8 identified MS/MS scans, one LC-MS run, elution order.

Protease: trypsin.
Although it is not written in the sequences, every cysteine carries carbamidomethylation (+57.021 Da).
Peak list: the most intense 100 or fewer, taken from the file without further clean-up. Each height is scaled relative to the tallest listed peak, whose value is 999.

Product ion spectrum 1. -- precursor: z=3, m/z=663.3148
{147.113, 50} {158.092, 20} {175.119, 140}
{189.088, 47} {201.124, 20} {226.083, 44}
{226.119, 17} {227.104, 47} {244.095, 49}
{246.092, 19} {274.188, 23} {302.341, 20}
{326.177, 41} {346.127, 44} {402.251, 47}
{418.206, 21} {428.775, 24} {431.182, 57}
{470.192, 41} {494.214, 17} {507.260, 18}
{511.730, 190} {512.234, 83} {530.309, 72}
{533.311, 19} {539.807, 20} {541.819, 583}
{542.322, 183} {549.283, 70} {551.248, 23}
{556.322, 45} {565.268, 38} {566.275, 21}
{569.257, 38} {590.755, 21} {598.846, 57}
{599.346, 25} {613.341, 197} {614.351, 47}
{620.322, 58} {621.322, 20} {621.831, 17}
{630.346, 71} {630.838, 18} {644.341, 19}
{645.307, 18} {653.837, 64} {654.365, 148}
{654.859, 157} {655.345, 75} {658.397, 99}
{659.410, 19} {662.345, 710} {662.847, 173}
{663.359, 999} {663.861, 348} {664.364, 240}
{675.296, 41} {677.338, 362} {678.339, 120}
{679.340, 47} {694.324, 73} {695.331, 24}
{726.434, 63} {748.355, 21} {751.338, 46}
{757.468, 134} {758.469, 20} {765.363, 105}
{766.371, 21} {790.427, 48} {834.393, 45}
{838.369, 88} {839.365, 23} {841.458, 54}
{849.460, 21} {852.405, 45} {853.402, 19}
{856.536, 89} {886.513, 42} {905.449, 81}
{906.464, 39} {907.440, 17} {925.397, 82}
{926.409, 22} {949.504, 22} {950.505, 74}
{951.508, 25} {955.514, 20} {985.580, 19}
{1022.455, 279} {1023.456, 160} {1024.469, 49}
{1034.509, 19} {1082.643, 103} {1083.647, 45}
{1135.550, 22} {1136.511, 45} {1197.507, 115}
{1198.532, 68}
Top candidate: VTHNNQASTEDIGAM[Oxidation]QVR picked at isotope +1, probability 0.99
Interpreted peaks: 158.092 -> y1-NH3; 175.119 -> y1; 201.124 -> b2; 274.188 -> y2; 346.127 -> internal-TED; 402.251 -> y3; 494.214 -> internal-HNNQ; 549.283 -> y4; 556.322 -> y5-CH4SO; 590.755 -> b11-NH3++; 613.341 -> y6-CH4SO; 620.322 -> y5; 621.322 -> y5 isotope; 675.296 -> b13-H2O++; 677.338 -> y6; 678.339 -> y6 isotope; 679.340 -> y6 2nd isotope; 694.324 -> b6; 695.331 -> b6 isotope; 765.363 -> b7; 766.371 -> b7 isotope; 790.427 -> y7; 834.393 -> b8-H2O; 841.458 -> y8-CH4SO; 852.405 -> b8; 853.402 -> b8 isotope; 905.449 -> y8; 1034.509 -> y9; 1135.550 -> y10; 1197.507 -> b11

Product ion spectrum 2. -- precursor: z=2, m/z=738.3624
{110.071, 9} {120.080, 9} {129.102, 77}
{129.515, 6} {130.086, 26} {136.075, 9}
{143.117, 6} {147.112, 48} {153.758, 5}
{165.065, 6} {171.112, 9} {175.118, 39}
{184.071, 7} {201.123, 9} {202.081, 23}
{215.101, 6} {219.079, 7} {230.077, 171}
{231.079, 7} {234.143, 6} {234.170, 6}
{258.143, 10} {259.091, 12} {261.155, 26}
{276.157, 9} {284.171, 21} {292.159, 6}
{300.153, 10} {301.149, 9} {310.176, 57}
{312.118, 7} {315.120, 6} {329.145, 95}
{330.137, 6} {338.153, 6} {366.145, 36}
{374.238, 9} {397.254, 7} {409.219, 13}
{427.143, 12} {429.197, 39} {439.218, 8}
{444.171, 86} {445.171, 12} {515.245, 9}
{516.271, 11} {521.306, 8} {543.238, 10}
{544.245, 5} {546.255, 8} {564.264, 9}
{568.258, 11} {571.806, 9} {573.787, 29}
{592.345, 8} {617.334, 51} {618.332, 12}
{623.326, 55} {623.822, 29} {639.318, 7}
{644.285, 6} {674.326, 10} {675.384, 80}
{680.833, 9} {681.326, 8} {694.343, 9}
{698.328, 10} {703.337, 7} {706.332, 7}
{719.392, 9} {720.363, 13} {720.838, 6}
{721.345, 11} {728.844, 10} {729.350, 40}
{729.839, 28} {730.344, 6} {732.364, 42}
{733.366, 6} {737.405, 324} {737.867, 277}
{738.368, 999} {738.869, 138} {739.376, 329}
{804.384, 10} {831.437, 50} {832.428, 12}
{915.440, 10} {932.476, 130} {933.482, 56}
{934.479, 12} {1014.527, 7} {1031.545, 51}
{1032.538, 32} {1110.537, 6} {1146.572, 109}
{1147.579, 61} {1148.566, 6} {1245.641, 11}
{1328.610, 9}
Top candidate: NDVDVTVDNRAEK picked at isotope +1, probability 0.99
Interpreted peaks: 129.102 -> y1-H2O; 130.086 -> y1-NH3; 147.112 -> y1; 201.123 -> internal-VT; 202.081 -> a2; 215.101 -> internal-DV; 230.077 -> b2; 231.079 -> b2 isotope; 258.143 -> y2-H2O; 276.157 -> y2; 301.149 -> a3; 312.118 -> b3-NH3; 329.145 -> b3; 427.143 -> b4-NH3; 429.197 -> internal-DVDV; 444.171 -> b4; 445.171 -> b4 isotope; 515.245 -> a5; 516.271 -> y9++; 543.238 -> b5; 544.245 -> b5 isotope; 573.787 -> y10++; 617.334 -> y5; 618.332 -> y5 isotope; 623.326 -> y11++; 623.822 -> y11++ isotope; 644.285 -> b6; 680.833 -> y12++; 728.844 -> prec-H2O++; 729.350 -> prec-NH3++; 732.364 -> y6; 733.366 -> y6 isotope; 831.437 -> y7; 915.440 -> y8-NH3; 932.476 -> y8; 933.482 -> y8 isotope; 934.479 -> y8 2nd isotope; 1014.527 -> y9-NH3; 1031.545 -> y9; 1146.572 -> y10; 1147.579 -> y10 isotope; 1245.641 -> y11; 1328.610 -> b12

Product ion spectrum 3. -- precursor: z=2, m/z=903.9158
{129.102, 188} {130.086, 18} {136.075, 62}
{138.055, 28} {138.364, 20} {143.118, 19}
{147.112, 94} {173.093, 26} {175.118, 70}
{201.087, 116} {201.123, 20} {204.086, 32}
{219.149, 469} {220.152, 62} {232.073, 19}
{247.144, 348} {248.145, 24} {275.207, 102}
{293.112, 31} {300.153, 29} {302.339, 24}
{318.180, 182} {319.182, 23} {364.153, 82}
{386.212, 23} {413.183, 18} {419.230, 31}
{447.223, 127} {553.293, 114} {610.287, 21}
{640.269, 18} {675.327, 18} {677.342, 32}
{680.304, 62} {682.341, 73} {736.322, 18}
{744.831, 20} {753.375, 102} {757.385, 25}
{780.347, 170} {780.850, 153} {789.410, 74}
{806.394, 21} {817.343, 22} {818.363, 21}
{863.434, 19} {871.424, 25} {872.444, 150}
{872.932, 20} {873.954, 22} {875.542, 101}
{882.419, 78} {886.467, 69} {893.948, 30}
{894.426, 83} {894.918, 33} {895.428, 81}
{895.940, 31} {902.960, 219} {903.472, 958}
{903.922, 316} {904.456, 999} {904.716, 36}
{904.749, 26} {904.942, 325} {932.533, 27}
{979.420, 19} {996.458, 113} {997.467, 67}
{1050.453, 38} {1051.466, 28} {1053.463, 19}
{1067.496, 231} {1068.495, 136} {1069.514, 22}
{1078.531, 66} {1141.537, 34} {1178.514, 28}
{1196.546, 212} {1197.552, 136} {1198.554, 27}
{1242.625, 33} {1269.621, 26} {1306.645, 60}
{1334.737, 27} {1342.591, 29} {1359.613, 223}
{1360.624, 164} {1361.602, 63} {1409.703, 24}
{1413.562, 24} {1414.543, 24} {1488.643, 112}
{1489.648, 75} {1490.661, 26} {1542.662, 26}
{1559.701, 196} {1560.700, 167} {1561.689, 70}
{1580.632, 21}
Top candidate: FVAEYEANEAEYDKK picked at isotope +1, probability 0.99
Interpreted peaks: 129.102 -> y1-H2O; 130.086 -> y1-NH3; 136.075 -> imm. Y; 147.112 -> y1; 173.093 -> internal-AE-CO; 201.087 -> internal-AE; 219.149 -> a2; 220.152 -> a2 isotope; 247.144 -> b2; 248.145 -> b2 isotope; 275.207 -> y2; 293.112 -> internal-EY; 300.153 -> internal-VAE; 318.180 -> b3; 319.182 -> b3 isotope; 364.153 -> internal-AEY; 419.230 -> a4; 447.223 -> b4; 553.293 -> y4; 610.287 -> b5; 680.304 -> y11++; 682.341 -> y5; 736.322 -> y12-NH3++; 744.831 -> y12++; 753.375 -> y6; 780.347 -> y13++; 780.850 -> y13++ isotope; 882.419 -> y7; 979.420 -> y8-NH3; 996.458 -> y8; 997.467 -> y8 isotope; 1053.463 -> b9; 1067.496 -> y9; 1068.495 -> y9 isotope; 1178.514 -> y10-H2O; 1196.546 -> y10; 1197.552 -> y10 isotope; 1198.554 -> y10 2nd isotope; 1342.591 -> y11-NH3; 1359.613 -> y11; 1360.624 -> y11 isotope; 1488.643 -> y12; 1489.648 -> y12 isotope; 1490.661 -> y12 2nd isotope; 1542.662 -> y13-NH3; 1559.701 -> y13; 1560.700 -> y13 isotope

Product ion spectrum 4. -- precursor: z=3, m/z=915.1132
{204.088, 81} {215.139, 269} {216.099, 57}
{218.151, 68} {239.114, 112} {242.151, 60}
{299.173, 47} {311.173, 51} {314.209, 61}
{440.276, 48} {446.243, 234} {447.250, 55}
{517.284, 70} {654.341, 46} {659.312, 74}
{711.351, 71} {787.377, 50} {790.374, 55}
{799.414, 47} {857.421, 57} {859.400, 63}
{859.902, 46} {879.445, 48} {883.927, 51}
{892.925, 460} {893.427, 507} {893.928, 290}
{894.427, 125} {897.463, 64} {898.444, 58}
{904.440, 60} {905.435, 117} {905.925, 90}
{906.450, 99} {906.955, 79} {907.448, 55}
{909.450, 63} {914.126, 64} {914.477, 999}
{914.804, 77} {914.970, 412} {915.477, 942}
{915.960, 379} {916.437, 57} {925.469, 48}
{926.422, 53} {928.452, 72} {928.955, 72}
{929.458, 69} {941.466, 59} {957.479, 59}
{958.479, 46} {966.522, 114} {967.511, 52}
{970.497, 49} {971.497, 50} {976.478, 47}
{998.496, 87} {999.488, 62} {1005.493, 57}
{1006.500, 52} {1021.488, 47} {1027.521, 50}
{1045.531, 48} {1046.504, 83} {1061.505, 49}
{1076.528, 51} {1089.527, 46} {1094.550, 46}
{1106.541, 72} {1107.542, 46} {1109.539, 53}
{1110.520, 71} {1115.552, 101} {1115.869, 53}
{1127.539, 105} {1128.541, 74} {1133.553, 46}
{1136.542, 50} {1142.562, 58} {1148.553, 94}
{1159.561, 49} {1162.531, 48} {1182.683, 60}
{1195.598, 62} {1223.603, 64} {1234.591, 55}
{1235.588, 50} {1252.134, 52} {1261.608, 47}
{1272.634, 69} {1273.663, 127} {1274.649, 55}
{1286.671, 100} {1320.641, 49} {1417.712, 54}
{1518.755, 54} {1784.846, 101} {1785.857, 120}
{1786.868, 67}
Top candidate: ISQAATQWAPPTAYQEGMVGPHWSK picked at isotope +2, probability 0.99
Interpreted peaks: 311.173 -> b3-H2O; 654.341 -> y5; 711.351 -> y6; 787.377 -> y14-NH3++; 883.927 -> y16-H2O++; 892.925 -> y16++; 893.427 -> y16++ isotope; 893.928 -> y16++ 2nd isotope; 894.427 -> y16++ 3rd isotope; 928.452 -> y17++; 928.955 -> y17++ isotope; 929.458 -> y17++ 2nd isotope; 941.466 -> y8; 957.479 -> b9; 958.479 -> b9 isotope; 998.496 -> y9; 1021.488 -> y18++; 1076.528 -> y19-H2O++; 1109.539 -> y10-H2O; 1110.520 -> y10-NH3; 1127.539 -> y10; 1128.541 -> y10 isotope; 1162.531 -> y21-H2O++; 1784.846 -> y16; 1785.857 -> y16 isotope; 1786.868 -> y16 2nd isotope

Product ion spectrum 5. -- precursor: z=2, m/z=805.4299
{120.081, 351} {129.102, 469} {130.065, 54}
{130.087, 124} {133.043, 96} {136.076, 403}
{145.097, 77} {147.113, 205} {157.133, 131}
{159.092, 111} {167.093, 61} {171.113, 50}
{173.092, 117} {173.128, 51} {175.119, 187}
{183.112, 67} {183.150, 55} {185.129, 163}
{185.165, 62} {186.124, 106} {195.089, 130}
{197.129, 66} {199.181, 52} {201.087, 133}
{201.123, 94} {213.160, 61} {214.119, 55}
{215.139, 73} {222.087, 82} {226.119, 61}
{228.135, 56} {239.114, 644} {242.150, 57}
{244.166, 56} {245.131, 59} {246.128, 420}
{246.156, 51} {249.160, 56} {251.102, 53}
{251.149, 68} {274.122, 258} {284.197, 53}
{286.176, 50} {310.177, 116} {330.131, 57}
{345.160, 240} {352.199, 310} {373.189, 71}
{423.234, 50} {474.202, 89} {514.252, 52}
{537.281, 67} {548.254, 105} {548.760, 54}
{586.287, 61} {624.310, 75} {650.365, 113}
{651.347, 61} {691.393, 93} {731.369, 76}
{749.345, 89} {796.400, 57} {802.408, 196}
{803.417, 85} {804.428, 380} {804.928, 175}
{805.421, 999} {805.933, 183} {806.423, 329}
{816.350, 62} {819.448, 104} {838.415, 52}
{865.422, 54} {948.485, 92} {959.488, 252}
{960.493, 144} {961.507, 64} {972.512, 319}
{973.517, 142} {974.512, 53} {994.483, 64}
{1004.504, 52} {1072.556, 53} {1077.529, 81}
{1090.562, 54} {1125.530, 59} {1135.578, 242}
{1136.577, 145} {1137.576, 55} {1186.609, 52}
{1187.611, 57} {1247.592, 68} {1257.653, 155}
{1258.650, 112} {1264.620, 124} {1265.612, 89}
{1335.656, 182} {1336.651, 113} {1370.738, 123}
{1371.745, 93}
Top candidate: THLANLPLYYEFK picked at isotope +1, probability 0.99
Interpreted peaks: 120.081 -> imm. F; 129.102 -> y1-H2O; 130.087 -> y1-NH3; 136.076 -> imm. Y; 147.113 -> y1; 239.114 -> b2; 352.199 -> b3; 423.234 -> b4; 537.281 -> b5; 586.287 -> y4; 650.365 -> b6; 749.345 -> y5; 804.928 -> prec++; 959.488 -> y7; 960.493 -> y7 isotope; 1257.653 -> y10; 1258.650 -> y10 isotope; 1370.738 -> y11; 1371.745 -> y11 isotope

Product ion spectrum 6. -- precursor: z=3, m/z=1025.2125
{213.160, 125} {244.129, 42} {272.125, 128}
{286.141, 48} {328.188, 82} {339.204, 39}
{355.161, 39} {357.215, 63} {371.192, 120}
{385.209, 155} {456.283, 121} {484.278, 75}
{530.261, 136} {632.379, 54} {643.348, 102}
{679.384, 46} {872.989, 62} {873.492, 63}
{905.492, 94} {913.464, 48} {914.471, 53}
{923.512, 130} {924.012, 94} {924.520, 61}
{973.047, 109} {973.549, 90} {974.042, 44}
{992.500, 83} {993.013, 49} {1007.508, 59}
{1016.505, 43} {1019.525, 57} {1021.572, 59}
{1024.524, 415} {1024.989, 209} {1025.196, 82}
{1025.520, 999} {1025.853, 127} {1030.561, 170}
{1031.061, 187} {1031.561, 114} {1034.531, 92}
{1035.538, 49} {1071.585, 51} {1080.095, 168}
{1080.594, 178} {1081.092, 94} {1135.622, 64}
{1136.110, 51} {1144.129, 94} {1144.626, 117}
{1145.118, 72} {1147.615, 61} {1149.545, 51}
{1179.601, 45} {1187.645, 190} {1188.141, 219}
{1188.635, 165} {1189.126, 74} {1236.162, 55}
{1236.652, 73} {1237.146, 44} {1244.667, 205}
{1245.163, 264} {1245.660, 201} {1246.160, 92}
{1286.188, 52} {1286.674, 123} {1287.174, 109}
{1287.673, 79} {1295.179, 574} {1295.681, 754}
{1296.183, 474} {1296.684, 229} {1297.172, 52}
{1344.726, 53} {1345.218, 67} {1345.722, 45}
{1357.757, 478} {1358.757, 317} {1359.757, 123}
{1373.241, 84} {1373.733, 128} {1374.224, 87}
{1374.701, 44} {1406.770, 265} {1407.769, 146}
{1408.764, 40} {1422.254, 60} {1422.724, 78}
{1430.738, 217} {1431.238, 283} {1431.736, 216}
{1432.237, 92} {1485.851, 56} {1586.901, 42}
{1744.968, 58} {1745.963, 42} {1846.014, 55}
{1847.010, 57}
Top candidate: VLDGVTNSQVDVTGTTKPLLECITSGVIR picked at isotope +1, probability 0.99
Interpreted peaks: 213.160 -> b2; 244.129 -> internal-SGV; 272.125 -> internal-DGV; 286.141 -> internal-LDG; 328.188 -> b3; 357.215 -> a4; 385.209 -> b4; 456.283 -> a5; 484.278 -> b5; 632.379 -> y6; 679.384 -> y12++; 872.989 -> y16++; 873.492 -> y16++ isotope; 905.492 -> y8; 914.471 -> b9; 923.512 -> y17++; 924.012 -> y17++ isotope; 924.520 -> y17++ 2nd isotope; 973.047 -> y18++; 973.549 -> y18++ isotope; 974.042 -> y18++ 2nd isotope; 1030.561 -> y19++; 1031.061 -> y19++ isotope; 1031.561 -> y19++ 2nd isotope; 1034.531 -> y9; 1035.538 -> y9 isotope; 1071.585 -> y20-NH3++; 1080.095 -> y20++; 1080.594 -> y20++ isotope; 1081.092 -> y20++ 2nd isotope; 1135.622 -> y21-NH3++; 1144.129 -> y21++; 1144.626 -> y21++ isotope; 1145.118 -> y21++ 2nd isotope; 1147.615 -> y10; 1187.645 -> y22++; 1188.141 -> y22++ isotope; 1188.635 -> y22++ 2nd isotope; 1236.162 -> y23-NH3++; 1244.667 -> y23++; 1245.163 -> y23++ isotope; 1245.660 -> y23++ 2nd isotope; 1246.160 -> y23++ 3rd isotope; 1286.188 -> y24-H2O++; 1286.674 -> y24-NH3++; 1287.174 -> y24-NH3++ isotope; 1287.673 -> y24-NH3++ 2nd isotope; 1295.179 -> y24++; 1295.681 -> y24++ isotope; 1296.183 -> y24++ 2nd isotope; 1296.684 -> y24++ 3rd isotope; 1344.726 -> y25++; 1345.218 -> y25++ isotope; 1345.722 -> y25++ 2nd isotope; 1357.757 -> y12; 1358.757 -> y12 isotope; 1359.757 -> y12 2nd isotope; 1373.241 -> y26++; 1373.733 -> y26++ isotope; 1374.224 -> y26++ 2nd isotope; 1422.254 -> y27-NH3++; 1430.738 -> y27++; 1431.238 -> y27++ isotope; 1431.736 -> y27++ 2nd isotope; 1432.237 -> y27++ 3rd isotope; 1485.851 -> y13; 1586.901 -> y14; 1744.968 -> y16; 1745.963 -> y16 isotope; 1846.014 -> y17; 1847.010 -> y17 isotope

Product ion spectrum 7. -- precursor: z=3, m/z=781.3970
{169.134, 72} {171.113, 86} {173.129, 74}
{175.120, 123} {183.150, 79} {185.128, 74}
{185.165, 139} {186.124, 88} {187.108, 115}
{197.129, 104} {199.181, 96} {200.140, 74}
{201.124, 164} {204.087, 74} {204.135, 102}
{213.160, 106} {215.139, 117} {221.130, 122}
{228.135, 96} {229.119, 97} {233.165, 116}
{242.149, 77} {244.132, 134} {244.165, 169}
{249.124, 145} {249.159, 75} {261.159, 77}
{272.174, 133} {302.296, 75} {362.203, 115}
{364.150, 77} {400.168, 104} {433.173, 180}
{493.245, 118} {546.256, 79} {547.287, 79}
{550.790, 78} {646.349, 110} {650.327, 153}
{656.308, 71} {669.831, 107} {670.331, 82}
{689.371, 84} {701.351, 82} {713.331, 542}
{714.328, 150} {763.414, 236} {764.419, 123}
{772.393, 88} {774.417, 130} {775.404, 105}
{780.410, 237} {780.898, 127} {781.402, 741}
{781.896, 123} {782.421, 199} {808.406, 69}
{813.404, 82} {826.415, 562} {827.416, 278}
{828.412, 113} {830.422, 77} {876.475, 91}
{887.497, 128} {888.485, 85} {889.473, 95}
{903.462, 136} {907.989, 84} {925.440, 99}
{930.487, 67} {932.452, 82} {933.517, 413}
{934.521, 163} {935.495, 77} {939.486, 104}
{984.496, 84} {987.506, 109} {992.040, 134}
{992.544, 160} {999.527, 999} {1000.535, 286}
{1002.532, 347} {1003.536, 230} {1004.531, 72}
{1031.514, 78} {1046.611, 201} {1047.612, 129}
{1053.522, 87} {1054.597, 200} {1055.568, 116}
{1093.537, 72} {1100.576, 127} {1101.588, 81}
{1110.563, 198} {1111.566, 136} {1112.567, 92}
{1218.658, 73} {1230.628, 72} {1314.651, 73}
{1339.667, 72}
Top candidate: VGFDKVQIDPMGNILGYMGTGK picked at isotope +2, probability 0.99
Interpreted peaks: 186.124 -> y2-H2O; 187.108 -> y2-NH3; 204.135 -> y2; 362.203 -> y4; 400.168 -> internal-PMGN; 493.245 -> y5; 547.287 -> b5; 646.349 -> b6; 656.308 -> y6; 669.831 -> y13++; 670.331 -> y13++ isotope; 701.351 -> b13++; 713.331 -> y7; 714.328 -> y7 isotope; 774.417 -> b7; 808.406 -> y8-H2O; 826.415 -> y8; 827.416 -> y8 isotope; 887.497 -> b8; 939.486 -> y9; 1002.532 -> b9; 1003.536 -> b9 isotope; 1004.531 -> b9 2nd isotope; 1093.537 -> y11-NH3; 1110.563 -> y11; 1111.566 -> y11 isotope; 1112.567 -> y11 2nd isotope; 1230.628 -> b11

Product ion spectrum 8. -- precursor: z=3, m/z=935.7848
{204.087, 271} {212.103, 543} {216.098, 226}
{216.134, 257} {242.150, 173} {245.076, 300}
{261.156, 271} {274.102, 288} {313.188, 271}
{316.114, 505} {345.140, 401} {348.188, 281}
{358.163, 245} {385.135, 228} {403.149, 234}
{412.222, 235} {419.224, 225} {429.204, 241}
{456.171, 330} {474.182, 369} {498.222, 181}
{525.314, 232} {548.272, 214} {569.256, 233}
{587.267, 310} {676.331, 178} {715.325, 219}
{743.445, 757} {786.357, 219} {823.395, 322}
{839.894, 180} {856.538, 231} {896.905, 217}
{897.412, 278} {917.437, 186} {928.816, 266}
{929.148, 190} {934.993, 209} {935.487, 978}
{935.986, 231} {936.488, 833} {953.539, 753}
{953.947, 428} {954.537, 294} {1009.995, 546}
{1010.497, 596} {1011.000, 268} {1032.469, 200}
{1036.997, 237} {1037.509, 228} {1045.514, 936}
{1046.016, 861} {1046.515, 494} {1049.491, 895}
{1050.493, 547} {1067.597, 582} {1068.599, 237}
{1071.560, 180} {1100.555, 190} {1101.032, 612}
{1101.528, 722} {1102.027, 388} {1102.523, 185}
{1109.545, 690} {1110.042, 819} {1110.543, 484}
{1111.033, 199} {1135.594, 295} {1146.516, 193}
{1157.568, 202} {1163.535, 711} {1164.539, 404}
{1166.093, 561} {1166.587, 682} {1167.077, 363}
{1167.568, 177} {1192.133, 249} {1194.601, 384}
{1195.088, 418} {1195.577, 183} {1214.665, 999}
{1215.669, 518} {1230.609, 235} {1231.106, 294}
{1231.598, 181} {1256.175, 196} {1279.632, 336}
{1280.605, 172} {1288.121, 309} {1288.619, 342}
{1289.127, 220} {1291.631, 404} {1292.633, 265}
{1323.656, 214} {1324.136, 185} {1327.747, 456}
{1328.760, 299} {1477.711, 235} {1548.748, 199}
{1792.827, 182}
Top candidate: ASADELQAIIDEAWKNPEFQEASKN picked at isotope +1, probability 0.99
Interpreted peaks: 212.103 -> b3-H2O; 216.134 -> internal-SK; 242.150 -> internal-LQ; 245.076 -> internal-DE; 261.156 -> y2; 274.102 -> internal-SAD; 313.188 -> internal-LQA; 316.114 -> internal-ADE; 345.140 -> b4; 348.188 -> y3; 358.163 -> internal-DEL; 403.149 -> internal-SADE; 419.224 -> y4; 456.171 -> b5-H2O; 474.182 -> b5; 548.272 -> y5; 569.256 -> b6-H2O; 587.267 -> b6; 676.331 -> y6; 715.325 -> b7; 786.357 -> b8; 823.395 -> y7; 896.905 -> y15++; 897.412 -> y15++ isotope; 1009.995 -> y17++; 1010.497 -> y17++ isotope; 1011.000 -> y17++ 2nd isotope; 1032.469 -> y9-NH3; 1036.997 -> y18-NH3++; 1045.514 -> y18++; 1046.016 -> y18++ isotope; 1046.515 -> y18++ 2nd isotope; 1049.491 -> y9; 1050.493 -> y9 isotope; 1101.032 -> y19-NH3++; 1101.528 -> y19-NH3++ isotope; 1102.027 -> y19-NH3++ 2nd isotope; 1102.523 -> y19-NH3++ 3rd isotope; 1109.545 -> y19++; 1110.042 -> y19++ isotope; 1110.543 -> y19++ 2nd isotope; 1146.516 -> y10-NH3; 1157.568 -> y20-NH3++; 1163.535 -> y10; 1164.539 -> y10 isotope; 1166.093 -> y20++; 1166.587 -> y20++ isotope; 1230.609 -> y21++; 1231.106 -> y21++ isotope; 1231.598 -> y21++ 2nd isotope; 1288.121 -> y22++; 1288.619 -> y22++ isotope; 1289.127 -> y22++ 2nd isotope; 1291.631 -> y11; 1292.633 -> y11 isotope; 1323.656 -> y23++; 1477.711 -> y12; 1548.748 -> y13; 1792.827 -> y15